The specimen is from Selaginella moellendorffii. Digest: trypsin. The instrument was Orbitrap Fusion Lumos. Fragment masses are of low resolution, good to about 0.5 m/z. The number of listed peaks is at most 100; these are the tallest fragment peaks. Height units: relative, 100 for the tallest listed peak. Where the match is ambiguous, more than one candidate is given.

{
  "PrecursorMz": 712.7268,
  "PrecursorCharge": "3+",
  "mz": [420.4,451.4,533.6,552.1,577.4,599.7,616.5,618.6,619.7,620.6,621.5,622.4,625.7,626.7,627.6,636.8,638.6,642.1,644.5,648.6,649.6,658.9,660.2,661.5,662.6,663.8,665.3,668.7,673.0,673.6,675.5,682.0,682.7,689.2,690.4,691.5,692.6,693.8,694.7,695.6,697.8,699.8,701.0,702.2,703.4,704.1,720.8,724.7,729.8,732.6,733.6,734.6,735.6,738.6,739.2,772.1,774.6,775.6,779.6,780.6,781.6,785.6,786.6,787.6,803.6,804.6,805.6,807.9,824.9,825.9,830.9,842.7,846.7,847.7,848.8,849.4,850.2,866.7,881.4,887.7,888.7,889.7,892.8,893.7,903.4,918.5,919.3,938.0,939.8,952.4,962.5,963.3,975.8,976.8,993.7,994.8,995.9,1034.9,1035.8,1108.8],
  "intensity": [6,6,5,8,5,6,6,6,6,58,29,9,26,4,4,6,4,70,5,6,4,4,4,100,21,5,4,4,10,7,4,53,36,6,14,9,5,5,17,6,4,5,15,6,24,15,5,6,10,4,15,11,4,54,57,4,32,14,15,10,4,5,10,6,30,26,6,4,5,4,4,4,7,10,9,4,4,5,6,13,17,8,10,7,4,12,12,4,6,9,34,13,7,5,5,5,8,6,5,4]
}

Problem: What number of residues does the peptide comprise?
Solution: Length: 20 residues.

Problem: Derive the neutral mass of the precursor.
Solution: A neutral mass of 2135.159 Da follows from (m/z − 1.00728) × 3.

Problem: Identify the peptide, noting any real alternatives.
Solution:
1. VDRPVSTAIYFLLPSGSVSK 98%

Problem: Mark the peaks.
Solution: 420.4 = y(4) | 625.7 = b(11)²⁺ | 661.5 = y(7) | 662.6 = y(7) isotope | 673.0 = b(12)-H2O²⁺ | 682.0 = b(12)²⁺ | 738.6 = b(13)²⁺ | 774.6 = y(8) | 775.6 = y(8) isotope | 887.7 = y(9) | 939.8 = b(9) | 952.4 = b(18)²⁺ | 1034.9 = y(10) | 1035.8 = y(10) isotope

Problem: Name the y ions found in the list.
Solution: y4, y7, y8, y9 and y10.